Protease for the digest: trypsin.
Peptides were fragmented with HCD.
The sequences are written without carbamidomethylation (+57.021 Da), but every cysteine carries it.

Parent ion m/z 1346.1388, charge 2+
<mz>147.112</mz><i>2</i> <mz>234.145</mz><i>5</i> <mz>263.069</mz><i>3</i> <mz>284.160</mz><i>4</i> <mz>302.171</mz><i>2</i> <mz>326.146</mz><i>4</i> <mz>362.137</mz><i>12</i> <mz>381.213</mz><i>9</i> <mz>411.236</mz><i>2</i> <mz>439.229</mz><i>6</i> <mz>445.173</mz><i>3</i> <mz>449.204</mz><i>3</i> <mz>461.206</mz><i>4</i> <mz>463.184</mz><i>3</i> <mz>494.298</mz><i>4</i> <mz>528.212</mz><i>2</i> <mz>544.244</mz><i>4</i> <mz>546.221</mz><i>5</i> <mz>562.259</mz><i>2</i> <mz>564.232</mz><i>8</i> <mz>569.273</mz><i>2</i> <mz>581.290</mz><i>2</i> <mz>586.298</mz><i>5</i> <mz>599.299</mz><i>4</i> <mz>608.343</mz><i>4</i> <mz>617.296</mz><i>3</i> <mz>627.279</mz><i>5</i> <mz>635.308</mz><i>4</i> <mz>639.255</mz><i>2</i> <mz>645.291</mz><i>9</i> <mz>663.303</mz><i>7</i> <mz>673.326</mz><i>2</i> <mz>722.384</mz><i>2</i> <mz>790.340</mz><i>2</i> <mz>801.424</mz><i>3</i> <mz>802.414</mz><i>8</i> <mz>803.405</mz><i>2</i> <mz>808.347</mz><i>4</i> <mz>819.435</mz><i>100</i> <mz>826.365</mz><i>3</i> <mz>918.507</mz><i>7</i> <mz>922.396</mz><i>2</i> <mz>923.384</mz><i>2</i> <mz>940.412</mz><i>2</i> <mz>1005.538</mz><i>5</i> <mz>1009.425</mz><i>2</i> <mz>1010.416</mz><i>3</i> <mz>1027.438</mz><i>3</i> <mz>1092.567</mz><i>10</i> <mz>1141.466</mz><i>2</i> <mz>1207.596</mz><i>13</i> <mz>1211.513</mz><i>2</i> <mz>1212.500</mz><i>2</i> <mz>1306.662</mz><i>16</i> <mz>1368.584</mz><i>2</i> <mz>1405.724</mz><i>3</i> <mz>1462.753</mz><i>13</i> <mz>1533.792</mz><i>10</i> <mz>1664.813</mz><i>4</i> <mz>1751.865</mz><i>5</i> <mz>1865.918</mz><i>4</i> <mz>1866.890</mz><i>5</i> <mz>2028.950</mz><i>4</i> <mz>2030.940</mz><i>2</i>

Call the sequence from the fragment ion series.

The precursor ion at m/z 1346.1388 carries charge 2+, so its neutral mass is 2690.263 Da.

The y ions, taken from the C-terminus, build up from water plus a proton (19.018):
y1 147.112: +128.094 = K
y2 234.145: +87.033 = S
y3 381.213: +147.068 = F
y4 494.298: +113.085 = L/I
y5 608.343: +114.045 = N
y6 722.384: +114.041 = N
y7 819.435: +97.051 = P
y8 918.507: +99.072 = V
y9 1005.538: +87.031 = S
y10 1092.567: +87.029 = S
y11 1207.596: +115.029 = D
y12 1306.662: +99.066 = V
y13 1405.724: +99.062 = V
y14 1462.753: +57.029 = G
y15 1533.792: +71.039 = A
y16 1664.813: +131.021 = M
y17 1751.865: +87.052 = S
y18 1865.918: +114.053 = N
From the final y ion to the full peptide (MH+): 825.35 = a gap of unknown composition

b ions: N-terminus first, starting mass one proton (1.007):
b 302.171: +301.164 = a gap of unknown composition
b 449.204: +147.033 = M(+15.99)
b 564.232: +115.028 = D
b 663.303: +99.071 = V
b 826.365: +163.062 = Y
b 940.412: +114.047 = N
b 1027.438: +87.026 = S

These singly charged ions give only part of the sequence: <301.164>M[Oxidation]DVYNSMAGVVDSSVPNNLFSK. I and L are not distinguished.

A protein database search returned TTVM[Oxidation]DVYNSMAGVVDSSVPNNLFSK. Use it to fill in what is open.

Gap 301.164 -> TTV (301.164)
The peptide's calculated mass is 2690.257 Da.

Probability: 99%
Ion assignments:
- y1, 147.11
- y2, 234.15
- int(M[Oxidation]D), 263.07
- b3-H2O, 284.16
- b3, 302.17
- int(PNN), 326.15
- int(VM[Oxidation]D), 362.14
- y3, 381.21
- int(PNNL), 439.23
- b4, 449.20
- int(VM[Oxidation]DV), 461.21
- int(TVM[Oxidation]D), 463.18
- y4, 494.30
- b5-H2O, 546.22
- b5, 564.23
- int(PNNLF), 586.30
- b6-CH4SO, 599.30
- y5, 608.34
- a6, 635.31
- b6-H2O, 645.29
- b6, 663.30
- int(PNNLFS), 673.33
- y6, 722.38
- y7-H2O, 801.42
- y7-NH3, 802.41
- b7-H2O, 808.35
- y7, 819.44
- b7, 826.37
- y8, 918.51
- b8-H2O, 922.40
- b8-NH3, 923.38
- b8, 940.41
- y9, 1005.54
- b9-H2O, 1009.43
- b9-NH3, 1010.42
- b9, 1027.44
- y10, 1092.57
- b10-NH3, 1141.47
- y11, 1207.60
- b11-H2O, 1211.51
- b11-NH3, 1212.50
- y12, 1306.66
- b13-NH3, 1368.58
- y13, 1405.72
- y14, 1462.75
- y15, 1533.79
- y16, 1664.81
- y17, 1751.87
- y18, 1865.92
- y19, 2028.95